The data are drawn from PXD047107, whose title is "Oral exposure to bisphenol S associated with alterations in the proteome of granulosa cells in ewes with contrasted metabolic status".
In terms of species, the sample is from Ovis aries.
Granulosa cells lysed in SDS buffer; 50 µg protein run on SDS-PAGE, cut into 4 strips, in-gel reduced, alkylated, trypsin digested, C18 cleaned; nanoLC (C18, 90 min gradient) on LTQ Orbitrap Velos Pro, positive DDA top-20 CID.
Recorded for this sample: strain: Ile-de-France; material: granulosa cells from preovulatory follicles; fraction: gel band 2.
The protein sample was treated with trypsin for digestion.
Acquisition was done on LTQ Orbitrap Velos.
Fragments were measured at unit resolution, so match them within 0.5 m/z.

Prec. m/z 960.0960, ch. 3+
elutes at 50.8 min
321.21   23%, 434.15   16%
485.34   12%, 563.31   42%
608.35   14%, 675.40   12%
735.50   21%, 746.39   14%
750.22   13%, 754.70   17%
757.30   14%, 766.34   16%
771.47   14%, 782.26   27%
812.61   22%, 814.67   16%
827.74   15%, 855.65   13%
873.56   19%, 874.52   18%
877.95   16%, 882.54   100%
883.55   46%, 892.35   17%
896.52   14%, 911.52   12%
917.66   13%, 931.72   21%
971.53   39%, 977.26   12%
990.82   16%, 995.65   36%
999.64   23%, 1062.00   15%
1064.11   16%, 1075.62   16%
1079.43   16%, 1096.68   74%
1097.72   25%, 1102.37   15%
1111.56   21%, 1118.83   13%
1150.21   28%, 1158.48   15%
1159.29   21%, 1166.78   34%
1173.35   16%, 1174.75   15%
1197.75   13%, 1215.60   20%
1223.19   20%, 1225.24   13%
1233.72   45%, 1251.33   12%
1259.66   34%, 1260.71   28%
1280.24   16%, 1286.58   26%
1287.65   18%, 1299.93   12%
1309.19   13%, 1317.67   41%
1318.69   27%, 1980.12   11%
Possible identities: {"TC[+57.0215]VADESHAGC[+57.0215]EKSLHTLFGDELC[+71.0371]K": "75%"}
Marked peaks:
882.54,y7
1096.68,y9
883.55,y7 M+1
1233.72,y10
563.31,y4
1317.67,b12
971.53,b9
995.65,y8
1259.66,y22²⁺
1166.78,y20²⁺
1318.69,b12 M+1
1097.72,y9 M+1
321.21,y2
735.50,y6
1223.19,b22²⁺
873.56,y23³⁺
892.35,b16²⁺
814.67,b15-H2O²⁺
1102.37,y19²⁺
1309.19,y23²⁺